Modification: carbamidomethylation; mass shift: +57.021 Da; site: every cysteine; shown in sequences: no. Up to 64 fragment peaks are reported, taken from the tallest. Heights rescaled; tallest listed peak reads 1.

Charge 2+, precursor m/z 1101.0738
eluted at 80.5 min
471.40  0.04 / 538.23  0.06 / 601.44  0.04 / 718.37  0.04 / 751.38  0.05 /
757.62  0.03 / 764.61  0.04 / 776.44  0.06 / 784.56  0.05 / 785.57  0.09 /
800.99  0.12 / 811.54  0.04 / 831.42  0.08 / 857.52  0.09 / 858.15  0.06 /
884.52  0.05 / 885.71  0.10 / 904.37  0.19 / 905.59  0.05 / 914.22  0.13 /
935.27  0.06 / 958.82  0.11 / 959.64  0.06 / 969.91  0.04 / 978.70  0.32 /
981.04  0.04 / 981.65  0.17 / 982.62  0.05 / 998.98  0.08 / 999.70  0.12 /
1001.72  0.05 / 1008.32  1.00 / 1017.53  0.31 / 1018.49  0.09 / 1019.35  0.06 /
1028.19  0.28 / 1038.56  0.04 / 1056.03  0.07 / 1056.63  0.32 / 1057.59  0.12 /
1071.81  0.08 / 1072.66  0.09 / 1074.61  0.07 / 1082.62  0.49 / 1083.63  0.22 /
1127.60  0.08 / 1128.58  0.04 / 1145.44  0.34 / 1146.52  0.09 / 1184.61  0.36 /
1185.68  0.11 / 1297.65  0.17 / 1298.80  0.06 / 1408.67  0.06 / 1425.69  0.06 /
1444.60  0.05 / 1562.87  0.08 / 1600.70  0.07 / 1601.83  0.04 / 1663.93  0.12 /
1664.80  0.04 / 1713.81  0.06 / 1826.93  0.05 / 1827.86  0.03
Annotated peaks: y4-NH3 471.40 | b5 538.23 | y5 601.44 | y7 757.62 | b7 776.44 | b16^2 800.99 | y8-NH3 811.54 | b17^2 857.52 | b8 904.37 | b18^2 914.22 | y18^2 958.82 | b19^2 978.70 | y19-H2O^2 998.98 | y19^2 1008.32 | b9 1017.53 | b9 isotope 1018.49 | b20^2 1028.19 | y10-H2O 1038.56 | y10 1056.63 | y10 isotope 1057.59 | b10 1074.61 | y11 1127.60 | b11 1145.44 | b11 isotope 1146.52 | y12 1184.61 | y12 isotope 1185.68 | y13 1297.65 | y13 isotope 1298.80 | y14-NH3 1408.67 | y14 1425.69 | b14 1444.60 | y15 1562.87 | b16 1600.70 | b16 isotope 1601.83 | y16 1663.93 | y16 isotope 1664.80 | b17 1713.81 | b18 1826.93 | b18 isotope 1827.86
Candidate peptides:
1. ADVHDTHQIGAPMAGVIIEVK (confidence 99%)
Modifications: none; Theoretical neutral mass: 2200.1310 Da; Intensity explained: 71%; Bond coverage: 15 of 20; Source protein: Pyruvate carboxylase 2 (PYC2, P32327); Protein's organism: Saccharomyces cerevisiae; Residues the ladder does not order: A1-D2, H4-D5, P12-A14, G15-V16

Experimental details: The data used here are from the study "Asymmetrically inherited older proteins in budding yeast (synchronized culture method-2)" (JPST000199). Source organism: Saccharomyces cerevisiae. The study seeks yeast proteins whose older copies are preferentially retained by mother cells at division, which may contribute to replicative aging. Virgin G1 cells were grown through one synchronized cycle while newly synthesized proteins were labelled with stable-isotope amino acids; mother and daughter cells were then separated and their proteomes analysed in three datasets, each fractionated. Conditions of this sample: run type: fraction series; material: daughter cells; time: one synchronized cell cycle from virgin G1 cells; fraction: 9. Digestion enzyme: trypsin. Acquisition was done on LTQ Orbitrap. MS2 resolution: low (0.5 m/z tolerance).